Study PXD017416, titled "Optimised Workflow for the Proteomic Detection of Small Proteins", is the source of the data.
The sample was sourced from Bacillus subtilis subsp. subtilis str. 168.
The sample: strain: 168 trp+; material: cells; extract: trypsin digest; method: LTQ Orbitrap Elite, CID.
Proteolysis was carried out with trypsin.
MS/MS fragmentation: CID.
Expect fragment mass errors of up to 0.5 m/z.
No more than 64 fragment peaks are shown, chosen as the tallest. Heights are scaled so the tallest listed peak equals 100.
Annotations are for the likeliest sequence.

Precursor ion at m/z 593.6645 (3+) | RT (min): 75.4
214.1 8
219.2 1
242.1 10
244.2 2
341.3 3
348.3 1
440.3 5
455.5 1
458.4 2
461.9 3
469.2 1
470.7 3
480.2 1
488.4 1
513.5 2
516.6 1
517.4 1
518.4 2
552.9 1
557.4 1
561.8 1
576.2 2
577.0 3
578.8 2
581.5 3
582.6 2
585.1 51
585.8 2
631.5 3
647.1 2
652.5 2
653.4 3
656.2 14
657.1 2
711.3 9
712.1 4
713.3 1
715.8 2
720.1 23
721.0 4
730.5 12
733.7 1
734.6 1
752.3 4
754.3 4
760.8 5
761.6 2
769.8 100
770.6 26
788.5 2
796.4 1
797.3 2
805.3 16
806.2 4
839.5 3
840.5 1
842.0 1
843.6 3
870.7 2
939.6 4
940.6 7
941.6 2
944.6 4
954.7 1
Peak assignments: a2 (214.1); b2 (242.1); b3 (341.3); y12²⁺ (656.2); y13-NH3²⁺ or y13-H2O²⁺ (711.3); y13²⁺ (720.1); b7-H2O (754.3); y14²⁺ (769.8); y15²⁺ (805.3)
Putative peptide: (cam)-LAVQSTDHPTALVLTR
Assignment confidence: very likely, 85%
Next best: something unlisted (long shot, 15%)
Formula: C77H131N23O25; Precursor error: +1.7 ppm; Share of listed intensity explained: 47%; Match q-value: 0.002; Precursor neutral mass: 1777.972 Da